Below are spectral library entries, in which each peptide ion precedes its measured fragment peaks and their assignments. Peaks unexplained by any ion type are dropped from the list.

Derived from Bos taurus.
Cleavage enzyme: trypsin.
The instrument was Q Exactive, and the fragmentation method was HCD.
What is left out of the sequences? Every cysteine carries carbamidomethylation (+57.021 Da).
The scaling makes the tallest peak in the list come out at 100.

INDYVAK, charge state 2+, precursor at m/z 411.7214
147.113,15 <y1>;
200.139,10 <a2>;
201.123,9 <y2-NH3>;
211.108,8 <b2-NH3>;
218.150,32 <y2>;
228.134,8 <b2>;
230.078,9 <internal ND>;
235.145,4 <internal YV-CO>;
251.103,4 <internal DY-CO>;
263.140,3 <internal YV>;
279.097,8 <internal DY>;
317.217,16 <y3>;
343.160,4 <b3>;
378.165,10 <internal DYV>;
393.140,37 <internal NDY>;
480.281,20 <y4>;
492.209,12 <internal NDYV>;
595.309,36 <y5>;
692.325,36 <y6-NH3>;
709.351,100 <y6>
Posterior probability: 0.99